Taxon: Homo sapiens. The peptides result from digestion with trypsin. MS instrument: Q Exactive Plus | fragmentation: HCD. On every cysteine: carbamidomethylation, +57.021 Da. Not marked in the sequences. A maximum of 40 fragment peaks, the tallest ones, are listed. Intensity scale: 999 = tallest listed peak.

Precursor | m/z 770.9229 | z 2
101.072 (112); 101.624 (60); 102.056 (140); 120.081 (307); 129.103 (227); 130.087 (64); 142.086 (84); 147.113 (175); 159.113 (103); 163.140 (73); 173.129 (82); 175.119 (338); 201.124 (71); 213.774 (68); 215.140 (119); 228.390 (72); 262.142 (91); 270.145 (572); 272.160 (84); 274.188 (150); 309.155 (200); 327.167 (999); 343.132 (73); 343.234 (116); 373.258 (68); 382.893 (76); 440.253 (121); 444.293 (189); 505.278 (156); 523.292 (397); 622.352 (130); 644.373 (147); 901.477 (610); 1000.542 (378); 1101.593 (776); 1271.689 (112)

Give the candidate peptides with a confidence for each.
{"(+27.99)-IQGLTVEQAEAVVR": "90%"}

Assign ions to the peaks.
m/z 101.072: immonium Q
m/z 102.056: immonium E
m/z 142.086: b1
m/z 173.129: internal TV-CO
m/z 175.119: y1
m/z 201.124: internal TV
m/z 215.140: internal LT
m/z 270.145: b2
m/z 272.160: internal GLT
m/z 274.188: y2
m/z 309.155: b3-H2O
m/z 327.167: b3
m/z 373.258: y3
m/z 440.253: b4
m/z 444.293: y4
m/z 523.292: b5-H2O
m/z 622.352: b6-H2O
m/z 644.373: y6
m/z 901.477: y8
m/z 1000.542: y9
m/z 1101.593: y10
m/z 1271.689: y12